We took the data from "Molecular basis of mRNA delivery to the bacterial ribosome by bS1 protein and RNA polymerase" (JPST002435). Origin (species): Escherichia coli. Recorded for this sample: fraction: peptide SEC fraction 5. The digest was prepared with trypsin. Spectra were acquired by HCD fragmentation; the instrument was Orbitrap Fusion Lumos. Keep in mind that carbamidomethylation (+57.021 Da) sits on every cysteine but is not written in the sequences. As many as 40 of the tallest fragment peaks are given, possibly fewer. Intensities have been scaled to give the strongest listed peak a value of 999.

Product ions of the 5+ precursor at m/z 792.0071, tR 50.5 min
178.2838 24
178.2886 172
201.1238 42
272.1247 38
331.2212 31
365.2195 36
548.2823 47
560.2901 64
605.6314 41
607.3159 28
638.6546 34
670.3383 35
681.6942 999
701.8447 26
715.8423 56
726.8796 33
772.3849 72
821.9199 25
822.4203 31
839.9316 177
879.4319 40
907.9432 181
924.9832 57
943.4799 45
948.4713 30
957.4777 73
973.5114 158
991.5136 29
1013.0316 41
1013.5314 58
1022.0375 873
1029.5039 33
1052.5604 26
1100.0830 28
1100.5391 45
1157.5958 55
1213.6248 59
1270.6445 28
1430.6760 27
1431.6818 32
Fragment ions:
m/z 331.2212: y2
m/z 1052.5604: y8
m/z 839.9316: y14^2
m/z 560.2901: y14^3
m/z 924.9832: y16^2
m/z 973.5114: y17^2
m/z 1022.0375: y18^2
m/z 681.6942: y18^3
m/z 1100.0830: y20^2
m/z 1157.5958: y21^2
m/z 201.1238: b2
m/z 1029.5039: b10
m/z 1100.5391: b11
m/z 1213.6248: b12
m/z 607.3159: b12^2
m/z 1270.6445: b13
m/z 1430.6760: b14
m/z 715.8423: b14^2
m/z 772.3849: b15^2
m/z 821.9199: b16^2
m/z 879.4319: b17^2
m/z 907.9432: b18^2
m/z 957.4777: b19^2
m/z 1013.0316: y18-H2O^2
m/z 1013.5314: y18-NH3^2
m/z 948.4713: b19-H2O^2
m/z 272.1247: int VDG
m/z 365.2195: int PPGI
m/z 822.4203: b16^2 isotope
m/z 1431.6818: b14 isotope
Call: VTTFGESHGLALGCIVDGVPPGIPLTEADLQHDLDRR, 90%
Monoisotopic mass: 3954.9898 Da
Mass error: +2.4 ppm
Intensity explained: 88%
Cleavages seen: 16 of 36
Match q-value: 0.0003
Source protein: Chorismate synthase (aroC, P63610)
Observed mass: 3954.999 Da
Order taken from the database: V1-T2, T3-L10, G22-I23, P24-D29, L30-D35